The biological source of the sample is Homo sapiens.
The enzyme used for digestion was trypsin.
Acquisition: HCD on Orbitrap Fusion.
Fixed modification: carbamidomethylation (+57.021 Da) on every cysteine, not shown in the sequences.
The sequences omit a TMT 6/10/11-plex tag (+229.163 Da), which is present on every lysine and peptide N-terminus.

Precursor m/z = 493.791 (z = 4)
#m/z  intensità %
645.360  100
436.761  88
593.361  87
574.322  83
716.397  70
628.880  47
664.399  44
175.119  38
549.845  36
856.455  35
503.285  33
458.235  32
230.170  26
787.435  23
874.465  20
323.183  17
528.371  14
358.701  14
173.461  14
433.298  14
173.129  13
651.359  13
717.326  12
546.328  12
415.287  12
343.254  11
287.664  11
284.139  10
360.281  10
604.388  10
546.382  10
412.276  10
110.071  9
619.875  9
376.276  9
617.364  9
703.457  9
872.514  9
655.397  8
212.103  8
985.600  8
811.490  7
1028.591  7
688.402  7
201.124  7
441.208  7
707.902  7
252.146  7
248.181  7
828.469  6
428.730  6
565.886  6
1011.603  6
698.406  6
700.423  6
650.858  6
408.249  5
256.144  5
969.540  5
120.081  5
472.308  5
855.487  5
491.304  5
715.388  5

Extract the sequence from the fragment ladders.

A neutral mass of 1971.135 Da follows from the precursor at m/z 493.791 with charge 4+.

y-ion series, C-terminus onward, starting at 19.018 (water plus a proton):
y1 175.119: +156.101 = R
y 458.235: +283.116 = possibly P + W (order not shown)
y 872.514: +414.279 = possibly G + K(+229.16) (order not shown)
y 985.600: +113.086 = L/I
Subtract the last y ion from the whole peptide (MH+): 986.54 = a gap, not read here

With a proton (1.007) as the starting point, the b ladder from the N-terminus reads:
b1 343.254: +342.247 = L/I with the terminal +229.16
b2 503.285: +160.031 = C(+57.02)
b3 574.322: +71.037 = A
b4 645.360: +71.038 = A
b5 716.397: +71.037 = A
b6 787.435: +71.038 = A
b7 874.465: +87.030 = S

Across the two ladders, b 874.465 to the complement of y 985.600: 113.08 = L/I

These singly charged ions give only part of the sequence: LCAAAASLL{414.279}{283.116}R. Any L could be I.

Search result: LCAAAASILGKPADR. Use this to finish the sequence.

- GK(+229.16): calculated 414.279, observed 414.279
- PAD: calculated 283.117, observed 283.116
Its calculated mass is 1971.134 Da, and the precursor gives 1971.135.

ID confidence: 0.99
Labelled peaks:
173.129,int SI-CO
175.119,y1
201.124,int SI
230.170,whole tag
343.254,b1
408.249,y5++
415.287,int GK
436.761,y6++
441.208,y4-NH3
458.235,y4
503.285,b2
528.371,int LGK
546.328,a3
549.845,y8++
574.322,b3
593.361,y9++
617.364,a4
619.875,y10-H2O++
628.880,y10++
645.360,b4
655.397,y11-H2O++
664.399,y11++
688.402,a5
716.397,b5
787.435,b6
855.487,y6-NH3
856.455,b7-H2O
872.514,y6
874.465,b7
969.540,b8-H2O
985.600,y7